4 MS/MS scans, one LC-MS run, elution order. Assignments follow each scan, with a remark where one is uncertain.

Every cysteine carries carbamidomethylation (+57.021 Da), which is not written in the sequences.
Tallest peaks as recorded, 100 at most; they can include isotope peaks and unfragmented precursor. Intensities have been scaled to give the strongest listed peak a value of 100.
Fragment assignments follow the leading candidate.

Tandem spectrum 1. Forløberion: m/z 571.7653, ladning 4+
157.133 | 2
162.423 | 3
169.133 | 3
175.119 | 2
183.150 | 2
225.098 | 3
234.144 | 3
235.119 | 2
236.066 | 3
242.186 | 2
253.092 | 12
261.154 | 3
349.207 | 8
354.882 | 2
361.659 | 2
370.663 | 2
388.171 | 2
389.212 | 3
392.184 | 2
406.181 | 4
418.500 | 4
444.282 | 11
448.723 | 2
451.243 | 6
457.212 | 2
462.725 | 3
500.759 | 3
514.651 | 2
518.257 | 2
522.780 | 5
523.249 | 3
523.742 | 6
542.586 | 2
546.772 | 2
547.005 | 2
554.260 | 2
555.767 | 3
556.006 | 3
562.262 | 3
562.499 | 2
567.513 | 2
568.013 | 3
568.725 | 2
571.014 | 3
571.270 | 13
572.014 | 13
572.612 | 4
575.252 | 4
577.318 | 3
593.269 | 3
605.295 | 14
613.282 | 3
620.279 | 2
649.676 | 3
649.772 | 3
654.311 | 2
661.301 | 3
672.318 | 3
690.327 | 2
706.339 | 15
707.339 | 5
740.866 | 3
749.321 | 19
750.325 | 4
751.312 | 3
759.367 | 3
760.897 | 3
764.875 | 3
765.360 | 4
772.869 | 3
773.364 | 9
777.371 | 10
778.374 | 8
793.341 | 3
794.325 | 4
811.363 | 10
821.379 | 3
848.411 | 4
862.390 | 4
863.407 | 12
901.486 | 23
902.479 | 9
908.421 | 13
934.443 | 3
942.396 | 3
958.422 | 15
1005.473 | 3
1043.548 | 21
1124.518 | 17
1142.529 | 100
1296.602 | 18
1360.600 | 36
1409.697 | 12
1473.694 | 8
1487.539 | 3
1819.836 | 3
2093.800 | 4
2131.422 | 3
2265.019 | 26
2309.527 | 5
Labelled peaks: 1142.53 b10, 1360.60 y12, 1296.60 y12-CH4SO, 1124.52 b10-H2O, 908.42 y8, 253.09 b2, 1409.70 y13-CH4SO, 811.36 b7, 349.21 y3, 1473.69 y13, 794.33 b7-NH3, 406.18 b7 2+, 462.73 b8 2+, 555.77 prec-CH4SO 4+, 793.34 b7-H2O, 821.38 y7, 225.10 a2, 772.87 y14 2+, 523.25 y9 2+, 740.87 y14-CH4SO 2+, 593.27 b5-H2O, 577.32 y5, 361.66 b6-H2O 2+, 620.28 b11 2+, 370.66 b6 2+, 567.51 prec-NH3 4+
Candidate sequences:
* DHKTEEALAM(ox)PHSEDLDTTK [99%]
Backbone bonds with an ion: 10 of 19 | Source protein: Microtubule-associated protein 1B-like isoform X1 (LOC113066880, A0A6P6ME03) | Order taken from the database: D1-H2, K3-E6, A9-M10, E14-D15, L16-D17, T18-K20

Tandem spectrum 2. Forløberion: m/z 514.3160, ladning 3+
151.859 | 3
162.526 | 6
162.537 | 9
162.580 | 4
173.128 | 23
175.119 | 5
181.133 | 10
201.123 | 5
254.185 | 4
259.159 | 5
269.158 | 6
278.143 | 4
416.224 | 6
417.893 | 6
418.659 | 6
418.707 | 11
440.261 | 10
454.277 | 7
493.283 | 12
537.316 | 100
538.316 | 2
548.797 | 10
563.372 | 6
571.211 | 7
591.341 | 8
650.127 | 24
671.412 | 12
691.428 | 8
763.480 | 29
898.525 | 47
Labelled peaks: 537.32 y5, 763.48 b7, 173.13 a2, 440.26 y4, 269.16 y5 2+, 201.12 b2, 175.12 y1, 538.32 y5 isotope
Candidate sequences:
* SILRPPVLQPPPAR [90%]
Backbone bonds with an ion: 5 of 13 | Source protein: Ran-binding protein 3-like (LOC113055148, A0A6P6KXB4) | Order taken from the database: S1-I2, L3-V7, L8-Q9, P11-A13

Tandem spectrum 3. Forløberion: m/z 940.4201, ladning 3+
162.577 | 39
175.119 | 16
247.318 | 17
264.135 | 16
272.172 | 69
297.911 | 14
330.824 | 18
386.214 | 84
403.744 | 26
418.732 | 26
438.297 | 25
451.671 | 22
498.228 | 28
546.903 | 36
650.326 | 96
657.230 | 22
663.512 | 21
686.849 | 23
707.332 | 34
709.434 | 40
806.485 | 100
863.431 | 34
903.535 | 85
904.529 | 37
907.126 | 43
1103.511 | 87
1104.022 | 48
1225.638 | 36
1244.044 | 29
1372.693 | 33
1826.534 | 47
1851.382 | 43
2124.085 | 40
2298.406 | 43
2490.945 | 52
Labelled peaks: 806.49 y7, 1103.51 y23-H3PO4 2+, 903.54 y8, 386.21 y3, 272.17 y2, 1104.02 y23-H3PO4 2+ isotope, 709.43 y6, 707.33 y14 2+, 1372.69 y15-H3PO4, 498.23 b7-H2O, 403.74 y7 2+, 686.85 y15-H3PO4 2+, 175.12 y1
Candidate sequences:
* SVGGSGAPGGSCDFLGGGGGDS(ph)PPPLLNPR [90%]
Backbone bonds with an ion: 7 of 29 | Source protein: Adhesion G protein-coupled receptor L1 isoform X1 (adgrl1a, A0A6P6KFL4) | Order taken from the database: S1-G16, G17-S22, P25-L27

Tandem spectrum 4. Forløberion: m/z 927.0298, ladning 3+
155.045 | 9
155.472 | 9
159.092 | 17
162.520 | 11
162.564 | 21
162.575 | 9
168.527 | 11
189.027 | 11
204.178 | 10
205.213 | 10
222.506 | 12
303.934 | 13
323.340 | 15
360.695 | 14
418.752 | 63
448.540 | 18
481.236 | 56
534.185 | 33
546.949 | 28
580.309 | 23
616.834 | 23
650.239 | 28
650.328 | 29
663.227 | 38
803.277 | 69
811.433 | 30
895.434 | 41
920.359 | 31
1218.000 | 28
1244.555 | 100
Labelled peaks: 1244.56 y10, 481.24 y4, 895.43 y7, 663.23 b6-H3PO4, 534.19 b5-H3PO4, 920.36 b9-H3PO4, 580.31 y5, 159.09 Imm-W
Candidate sequences:
* (ac)-S(ph)GSYDESAVADEAMDSFWEVGNYK [60%]
* (ac)-SGS(ph)YDESAVADEAMDSFWEVGNYK [25%]
Localization is not certain.
Source protein: Protein kinase C and casein kinase substrate in neurons protein 1-like (LOC113068664, A0A6P6MKL2)

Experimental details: The sample derives from Carassius carassius. The study asks how protein phosphorylation in the brain and liver of the anoxia-tolerant crucian carp changes during anoxia and reoxygenation. Fish were kept 5 days in normoxia, 5 days in anoxia, or 5 days in anoxia followed by 1 day of reoxygenation, and phosphopeptides were quantified label-free. This deposit holds only brain runs. The sample: material: brain; extract: phosphopeptides (TiO2 enrichment). Protein digestion was performed with trypsin. Run on Q Exactive.